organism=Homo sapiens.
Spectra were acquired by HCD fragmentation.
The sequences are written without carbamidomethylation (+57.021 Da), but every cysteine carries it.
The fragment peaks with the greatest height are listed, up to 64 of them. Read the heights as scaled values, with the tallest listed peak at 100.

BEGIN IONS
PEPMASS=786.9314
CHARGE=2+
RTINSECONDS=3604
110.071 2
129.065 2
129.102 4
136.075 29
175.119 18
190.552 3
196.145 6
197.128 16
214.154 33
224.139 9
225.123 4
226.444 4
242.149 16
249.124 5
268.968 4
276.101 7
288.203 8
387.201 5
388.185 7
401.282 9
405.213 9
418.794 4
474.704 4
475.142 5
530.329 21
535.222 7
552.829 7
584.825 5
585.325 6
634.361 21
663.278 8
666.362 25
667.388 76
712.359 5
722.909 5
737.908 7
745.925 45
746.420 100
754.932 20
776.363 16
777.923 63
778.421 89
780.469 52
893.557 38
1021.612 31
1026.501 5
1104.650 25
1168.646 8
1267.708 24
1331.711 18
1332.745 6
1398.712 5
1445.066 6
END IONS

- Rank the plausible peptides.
  QLYM[Oxidation]QLLHEIIR
Confidence: very strong

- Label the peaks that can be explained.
  110.071 is imm(H); 136.075 is imm(Y); 175.119 is y1; 214.154 is a2; 224.139 is b2-H2O; 225.123 is b2-NH3; 242.149 is b2; 276.101 is int. M[Oxidation]Q; 288.203 is y2; 387.201 is b3-H2O; 388.185 is b3-NH3; 401.282 is y3; 405.213 is b3; 530.329 is y4; 535.222 is b4-NH3; 552.829 is y9-CH4SO 2+; 584.825 is y9 2+; 585.325 is y9 2+ isotope; 634.361 is y10-CH4SO 2+; 663.278 is b5-NH3; 666.362 is y10 2+; 667.388 is y5; 722.909 is y11 2+; 754.932 is precursor-CH4SO 2+; 776.363 is b6-NH3; 777.923 is precursor-H2O 2+; 778.421 is precursor-NH3 2+; 780.469 is y6; 893.557 is y7; 1021.612 is y8; 1026.501 is b8-NH3; 1104.650 is y9-CH4SO; 1168.646 is y9; 1267.708 is y10-CH4SO; 1331.711 is y10

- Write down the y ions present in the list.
  y1, y2, y3, y4, y5, y6, y7, y8, y9, y10 and y11.

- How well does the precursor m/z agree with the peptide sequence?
  Since the calculated m/z is 786.9320, the error works out to -0.7 ppm.

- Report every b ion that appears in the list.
  b2 and b3.

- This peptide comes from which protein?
  Angiopoietin-related protein 1 (ANGPTL1, O95841), residues 132 to 143; number of other genes with the same peptide: 1.